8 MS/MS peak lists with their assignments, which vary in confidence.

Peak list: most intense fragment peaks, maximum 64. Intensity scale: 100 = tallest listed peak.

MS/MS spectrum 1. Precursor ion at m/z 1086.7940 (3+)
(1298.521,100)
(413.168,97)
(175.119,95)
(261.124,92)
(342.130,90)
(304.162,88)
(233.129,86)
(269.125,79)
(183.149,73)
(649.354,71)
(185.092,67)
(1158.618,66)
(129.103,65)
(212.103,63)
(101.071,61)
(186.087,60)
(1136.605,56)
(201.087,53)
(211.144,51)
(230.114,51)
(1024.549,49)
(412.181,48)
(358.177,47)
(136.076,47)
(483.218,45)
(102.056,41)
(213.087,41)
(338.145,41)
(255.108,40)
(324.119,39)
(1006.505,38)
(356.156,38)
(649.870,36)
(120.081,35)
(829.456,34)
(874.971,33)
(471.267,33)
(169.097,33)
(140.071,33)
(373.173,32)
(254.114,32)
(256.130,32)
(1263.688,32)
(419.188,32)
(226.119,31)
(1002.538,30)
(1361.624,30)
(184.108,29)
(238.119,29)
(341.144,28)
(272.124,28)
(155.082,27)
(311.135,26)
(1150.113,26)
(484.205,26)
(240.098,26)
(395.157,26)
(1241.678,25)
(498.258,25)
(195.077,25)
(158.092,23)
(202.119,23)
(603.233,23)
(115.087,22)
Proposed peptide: QTEAAPSALEAYEQKEDPPAWEDS[Phospho]DDER via the M+1 peak (0.90)
Modified residues: phosphorylation on S24
Chemical formula: C134H198N35O58P
Observed mass: 3257.360 Da (M+1 peak)
Peak assignments:
mz,ion
175.12,y(1)
304.16,y(2)
419.19,y(3)
230.11,b(2)
1361.62,b(13)
158.09,y(1)-NH3
603.23,y(5)-H3PO4
1298.52,y(11)-H3PO4
212.10,b(2)-H2O
213.09,b(2)-NH3
341.14,b(3)-H2O
342.13,b(3)-NH3
412.18,b(4)-H2O
413.17,b(4)-NH3
483.22,b(5)-H2O
484.21,b(5)-NH3
101.07,a(1)
202.12,a(2)
238.12,int APS-H2O
254.11,int EAA-H2O
256.13,int APS
272.12,int EAA
373.17,int KED
498.26,int PSALE
102.06,imm E
136.08,imm Y

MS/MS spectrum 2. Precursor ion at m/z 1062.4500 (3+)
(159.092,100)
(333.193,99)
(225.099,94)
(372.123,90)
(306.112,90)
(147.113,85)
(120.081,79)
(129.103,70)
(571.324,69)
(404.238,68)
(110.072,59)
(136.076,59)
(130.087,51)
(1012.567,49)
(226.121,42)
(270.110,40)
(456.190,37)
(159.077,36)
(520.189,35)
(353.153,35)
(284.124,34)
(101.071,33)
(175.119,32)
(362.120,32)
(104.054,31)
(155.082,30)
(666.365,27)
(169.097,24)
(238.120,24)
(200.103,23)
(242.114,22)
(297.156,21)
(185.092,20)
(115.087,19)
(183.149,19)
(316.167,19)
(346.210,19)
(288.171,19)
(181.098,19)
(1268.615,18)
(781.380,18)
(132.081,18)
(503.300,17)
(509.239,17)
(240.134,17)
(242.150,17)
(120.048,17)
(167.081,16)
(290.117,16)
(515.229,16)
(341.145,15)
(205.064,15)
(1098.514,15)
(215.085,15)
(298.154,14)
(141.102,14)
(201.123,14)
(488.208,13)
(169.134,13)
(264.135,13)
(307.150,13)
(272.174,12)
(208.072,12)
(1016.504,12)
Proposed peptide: TGM[Oxidation]MT[Phospho]PGDFASLQESHEGLSTEDYVAWK via the M+2 peak (0.40) or TGMM[Oxidation]T[Phospho]PGDFASLQESHEGLSTEDYVAWK via the M+2 peak (0.20) or TGM[Oxidation]MTPGDFASLQES[Phospho]HEGLSTEDYVAWK via the M+2 peak (0.15) or TGM[Oxidation]MTPGDFAS[Phospho]LQESHEGLSTEDYVAWK via the M+2 peak (0.10)
The fragments leave the site open.
Observed mass: 3184.328 Da (M+2 peak)
Peak assignments (top candidate):
mz,ion
147.11,y(1)
333.19,y(2)
503.30,y(4)
666.37,y(5)
781.38,y(6)
1098.51,y(9)
1268.62,y(11)
159.08,b(2)
306.11,b(3)
129.10,y(1)-H2O
130.09,y(1)-NH3
316.17,y(2)-NH3
242.11,b(3)-CH4SO
520.19,b(5)-H3PO4
270.11,int PGD
101.07,imm Q
104.05,imm M
110.07,imm H
120.08,imm F
136.08,imm Y
159.09,imm W

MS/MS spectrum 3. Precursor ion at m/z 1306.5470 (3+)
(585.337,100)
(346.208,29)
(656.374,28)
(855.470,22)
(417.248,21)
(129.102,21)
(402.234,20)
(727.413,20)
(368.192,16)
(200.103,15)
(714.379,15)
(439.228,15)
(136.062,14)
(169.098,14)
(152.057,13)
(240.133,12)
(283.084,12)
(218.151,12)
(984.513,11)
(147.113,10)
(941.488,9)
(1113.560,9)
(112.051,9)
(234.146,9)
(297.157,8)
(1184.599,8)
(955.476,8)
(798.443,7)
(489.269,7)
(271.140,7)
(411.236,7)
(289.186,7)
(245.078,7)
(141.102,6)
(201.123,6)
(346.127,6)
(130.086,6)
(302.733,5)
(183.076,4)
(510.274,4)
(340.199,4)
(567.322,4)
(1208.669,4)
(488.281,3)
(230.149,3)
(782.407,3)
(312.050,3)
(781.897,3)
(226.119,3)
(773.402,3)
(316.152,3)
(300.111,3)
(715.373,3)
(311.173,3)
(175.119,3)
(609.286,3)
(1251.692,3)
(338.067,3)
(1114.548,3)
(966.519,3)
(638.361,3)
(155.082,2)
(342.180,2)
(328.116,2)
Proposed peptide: AQSEVT[Phospho]QN[Deamidated]GVNYHDDDDLSSPRS[Phospho]PTSPGSPGASPASK via the M+1 peak (0.10) or AQSEVTQNGVNYHDDDDLSS[Phospho]PRSPTS[Phospho]PGSPGASPASK via the M+2 peak (0.05) or AQS[Phospho]EVTQNGVNYHDDDDLSSPRSPTS[Phospho]PGSPGASPASK via the M+2 peak (0.05) or AQSEVTQNGVNYHDDDDLSS[Phospho]PRS[Phospho]PTSPGSPGASPASK via the M+2 peak (0.05)
Observed mass: 3916.619 Da (M+1 peak)
Peak assignments (top candidate):
mz,ion
147.11,y(1)
234.15,y(2)
402.23,y(4)
489.27,y(5)
714.38,y(8)
955.48,y(11)
200.10,b(2)
129.10,y(1)-H2O
130.09,y(1)-NH3
781.90,y(17)-H3PO4++
183.08,b(2)-NH3

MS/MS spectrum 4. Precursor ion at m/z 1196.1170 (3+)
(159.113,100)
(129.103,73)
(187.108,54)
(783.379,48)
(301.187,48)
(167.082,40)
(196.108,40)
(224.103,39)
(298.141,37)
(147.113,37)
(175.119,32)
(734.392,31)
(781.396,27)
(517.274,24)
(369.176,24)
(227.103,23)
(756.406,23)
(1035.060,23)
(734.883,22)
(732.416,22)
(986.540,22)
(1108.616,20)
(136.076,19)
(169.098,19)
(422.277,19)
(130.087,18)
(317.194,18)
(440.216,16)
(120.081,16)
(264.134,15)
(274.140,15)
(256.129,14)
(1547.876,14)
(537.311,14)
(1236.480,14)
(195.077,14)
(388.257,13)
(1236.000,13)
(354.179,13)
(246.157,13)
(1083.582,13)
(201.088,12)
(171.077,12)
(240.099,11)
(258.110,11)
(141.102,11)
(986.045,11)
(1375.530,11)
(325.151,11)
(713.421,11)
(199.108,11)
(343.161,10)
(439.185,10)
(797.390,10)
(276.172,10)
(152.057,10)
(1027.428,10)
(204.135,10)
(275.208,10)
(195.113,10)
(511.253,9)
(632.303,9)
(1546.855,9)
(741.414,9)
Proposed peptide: SVSSTSGMLS[Phospho]PPEDEGEYDDLS[Phospho]DDDMEDFKK via the M+1 peak (0.50) or SVSSTS[Phospho]GMLSPPEDEGEYDDLS[Phospho]DDDMEDFKK via the M+1 peak (0.10) or SVSSTS[Phospho]GMLS[Phospho]PPEDEGEYDDLSDDDMEDFKK via the M+1 peak (0.10)
The fragments leave the site open.
Observed mass: 3585.329 Da (M+1 peak)
Peak assignments (top candidate):
mz,ion
147.11,y(1)
275.21,y(2)
422.28,y(3)
797.39,y(6)
187.11,b(2)
274.14,b(3)
129.10,y(1)-H2O
130.09,y(1)-NH3
1236.00,y(21)-H3PO4++
169.10,b(2)-H2O
256.13,b(3)-H2O
343.16,b(4)-H2O
159.11,a(2)
439.19,int PPED
120.08,imm F
136.08,imm Y

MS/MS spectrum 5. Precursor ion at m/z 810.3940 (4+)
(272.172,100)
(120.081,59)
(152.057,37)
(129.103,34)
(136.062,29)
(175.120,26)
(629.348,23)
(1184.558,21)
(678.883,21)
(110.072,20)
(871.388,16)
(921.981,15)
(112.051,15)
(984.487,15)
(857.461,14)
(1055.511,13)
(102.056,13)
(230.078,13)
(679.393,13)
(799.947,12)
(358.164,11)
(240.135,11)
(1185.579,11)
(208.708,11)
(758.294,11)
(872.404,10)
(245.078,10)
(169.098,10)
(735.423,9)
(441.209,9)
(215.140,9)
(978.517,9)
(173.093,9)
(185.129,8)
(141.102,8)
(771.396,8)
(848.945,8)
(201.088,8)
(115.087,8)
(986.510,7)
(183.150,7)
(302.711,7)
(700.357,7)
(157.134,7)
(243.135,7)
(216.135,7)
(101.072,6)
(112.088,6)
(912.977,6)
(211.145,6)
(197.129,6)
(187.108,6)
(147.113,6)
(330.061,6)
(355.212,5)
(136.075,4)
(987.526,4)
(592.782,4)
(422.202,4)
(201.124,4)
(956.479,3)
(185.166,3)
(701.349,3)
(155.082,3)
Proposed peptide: NDAADRDILAELEDELVSKAPERPHT[Phospho]PR via the M+1 peak (0.95)
Modified residues: phosphorylation on T26
Chemical formula: C133H218N41O51P
Observed mass: 3237.547 Da (M+1 peak)
Peak assignments:
mz,ion
175.12,y(1)
272.17,y(2)
422.20,y(6)++
848.95,y(14)++
230.08,b(2)
758.29,b(7)
871.39,b(8)
984.49,b(9)
1055.51,b(10)
1184.56,b(11)
592.78,b(11)++
355.21,y(3)-H3PO4
629.35,y(11)-H3PO4++
678.88,y(12)-H3PO4++
735.42,y(13)-H3PO4++
799.95,y(14)-H3PO4++
857.46,y(15)-H3PO4++
921.98,y(16)-H3PO4++
978.52,y(17)-H3PO4++
956.48,a(9)
141.10,int AP-CO
157.13,int LA-CO
169.10,int AP
173.09,int AE-CO
185.13,int LA
187.11,int VS
201.09,int AE
215.14,int EL-CO
216.14,int SK
243.14,int EL
245.08,int ED
358.16,int LED
102.06,imm E
110.07,imm H
112.09,imm R-NH3

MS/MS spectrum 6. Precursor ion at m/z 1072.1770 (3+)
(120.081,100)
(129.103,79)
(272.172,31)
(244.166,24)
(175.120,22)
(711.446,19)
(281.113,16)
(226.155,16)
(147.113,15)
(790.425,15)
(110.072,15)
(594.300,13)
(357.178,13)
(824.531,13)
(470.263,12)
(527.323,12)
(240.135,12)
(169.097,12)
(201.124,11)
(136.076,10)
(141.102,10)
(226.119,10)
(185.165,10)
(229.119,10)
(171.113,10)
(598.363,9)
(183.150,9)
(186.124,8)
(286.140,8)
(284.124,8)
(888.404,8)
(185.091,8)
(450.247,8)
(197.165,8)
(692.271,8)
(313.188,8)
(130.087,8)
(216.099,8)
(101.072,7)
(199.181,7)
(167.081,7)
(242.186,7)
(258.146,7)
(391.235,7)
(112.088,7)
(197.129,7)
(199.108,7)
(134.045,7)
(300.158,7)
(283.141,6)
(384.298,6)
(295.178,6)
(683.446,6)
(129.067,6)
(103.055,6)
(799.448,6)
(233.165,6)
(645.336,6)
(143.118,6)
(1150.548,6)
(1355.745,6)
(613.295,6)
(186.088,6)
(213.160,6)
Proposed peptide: KLGLDAILGQSSTAVSNTDGKTS[Phospho]PVGSHS[Phospho]PK via the M+2 peak (0.60) or KLGLDAILGQSSTAVSNTDGKT[Phospho]SPVGSHS[Phospho]PK via the M+2 peak (0.10) or KLGLDAILGQSSTAVSNT[Phospho]DGKTSPVGSHS[Phospho]PK via the M+2 peak (0.05) or KLGLDAILGQSSTAVS[Phospho]NTDGKTSPVGSHS[Phospho]PK via the M+2 peak (0.05)
The fragments leave the site open.
Observed mass: 3213.509 Da (M+2 peak)
Peak assignments (top candidate):
mz,ion
147.11,y(1)
244.17,y(2)
692.27,y(6)
888.40,y(8)
242.19,b(2)
527.32,b(5)
598.36,b(6)
711.45,b(7)
824.53,b(8)
1355.75,b(14)
129.10,y(1)-H2O
130.09,y(1)-NH3
226.16,y(2)-H2O
313.19,y(3)-H3PO4
450.25,y(4)-H3PO4
594.30,y(6)-H3PO4
790.43,y(8)-H3PO4
141.10,b(3)-H2O++
683.45,a(7)
240.14,int AVS-H2O
258.15,int AVS
286.14,int GLD
300.16,int LDA
357.18,int GLDA
101.07,imm Q
110.07,imm H

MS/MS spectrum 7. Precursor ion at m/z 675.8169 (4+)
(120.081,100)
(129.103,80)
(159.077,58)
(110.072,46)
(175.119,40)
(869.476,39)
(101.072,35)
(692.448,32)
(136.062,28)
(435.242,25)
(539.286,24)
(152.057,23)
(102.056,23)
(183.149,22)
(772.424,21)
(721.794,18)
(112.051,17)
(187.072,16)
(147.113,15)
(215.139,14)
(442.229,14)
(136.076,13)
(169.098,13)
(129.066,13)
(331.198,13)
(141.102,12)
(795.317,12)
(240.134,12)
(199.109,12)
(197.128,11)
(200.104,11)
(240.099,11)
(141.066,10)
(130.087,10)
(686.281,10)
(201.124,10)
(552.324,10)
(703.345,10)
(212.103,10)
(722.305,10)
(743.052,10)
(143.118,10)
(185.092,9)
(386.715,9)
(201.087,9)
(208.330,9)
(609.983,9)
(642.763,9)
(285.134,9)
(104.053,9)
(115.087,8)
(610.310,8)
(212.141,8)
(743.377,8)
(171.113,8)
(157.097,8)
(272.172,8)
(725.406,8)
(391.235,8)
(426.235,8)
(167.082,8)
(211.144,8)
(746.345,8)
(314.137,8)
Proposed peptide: GASSFRHSAS[Phospho]FSSAEQLPPSEKPSK via the M+1 peak (0.20) or GASSFRHS[Phospho]ASFSSAEQLPPSEKPSK via the M+1 peak (0.15) or GASSFRHSASFS[Phospho]SAEQLPPSEKPSK via the M+1 peak (0.15) or GASS[Phospho]FRHSASFSSAEQLPPSEKPSK via the M+1 peak (0.15)
The fragments leave the site open.
Observed mass: 2699.238 Da (M+1 peak)
Peak assignments (top candidate):
mz,ion
147.11,y(1)
331.20,y(3)
772.42,y(7)
386.72,y(7)++
869.48,y(8)
435.24,y(8)++
129.07,b(2)
795.32,b(15)++
129.10,y(1)-H2O
130.09,y(1)-NH3
157.10,y(3)-H2O++
426.24,y(8)-H2O++
642.76,b(12)-H2O++
686.28,b(13)-H2O++
721.79,b(14)-H2O++
101.07,a(2)
314.14,int PSE
442.23,int AEQL
539.29,int PPSEK
102.06,imm E
110.07,imm H
120.08,imm F

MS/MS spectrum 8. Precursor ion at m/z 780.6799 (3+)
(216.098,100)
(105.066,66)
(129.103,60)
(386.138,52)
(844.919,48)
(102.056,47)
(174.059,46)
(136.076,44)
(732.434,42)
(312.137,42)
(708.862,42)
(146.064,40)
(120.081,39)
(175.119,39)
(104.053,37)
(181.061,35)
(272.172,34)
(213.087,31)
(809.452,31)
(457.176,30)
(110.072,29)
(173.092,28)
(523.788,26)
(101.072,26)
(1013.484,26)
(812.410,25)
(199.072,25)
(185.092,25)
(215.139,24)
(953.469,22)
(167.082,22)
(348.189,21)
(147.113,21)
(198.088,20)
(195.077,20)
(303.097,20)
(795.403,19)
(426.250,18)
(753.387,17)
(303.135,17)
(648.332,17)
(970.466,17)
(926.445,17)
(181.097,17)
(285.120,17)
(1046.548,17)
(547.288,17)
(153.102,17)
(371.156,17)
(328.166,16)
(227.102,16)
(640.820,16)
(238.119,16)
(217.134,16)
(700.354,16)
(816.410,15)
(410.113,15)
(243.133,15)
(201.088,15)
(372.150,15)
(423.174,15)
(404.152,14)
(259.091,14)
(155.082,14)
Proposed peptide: SQSSYGGGTPGSEPAS[Phospho]PHFRPR via the M+1 peak (0.90)
Modified residues: phosphorylation on S16
Chemical formula: C96H144N31O36P
Observed mass: 2339.018 Da (M+1 peak)
Peak assignments:
mz,ion
175.12,y(1)
272.17,y(2)
809.45,y(6)
216.10,b(2)
348.19,y(5)-NH3++
523.79,y(9)-H3PO4++
708.86,y(13)-H3PO4++
816.41,y(16)-H3PO4++
844.92,y(17)-H3PO4++
926.45,y(18)-H3PO4++
1013.48,y(20)-H3PO4++
198.09,b(2)-H2O
199.07,b(2)-NH3
285.12,b(3)-H2O
372.15,b(4)-H2O
371.16,int PGSE
101.07,imm Q
102.06,imm E
110.07,imm H
120.08,imm F
136.08,imm Y

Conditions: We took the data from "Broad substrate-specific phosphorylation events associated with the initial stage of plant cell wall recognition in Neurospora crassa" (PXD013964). Sampled organism(s): Neurospora crassa. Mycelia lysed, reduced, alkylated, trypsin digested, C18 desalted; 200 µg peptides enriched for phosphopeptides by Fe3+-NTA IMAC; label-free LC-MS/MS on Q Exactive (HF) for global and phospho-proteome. Digest: trypsin.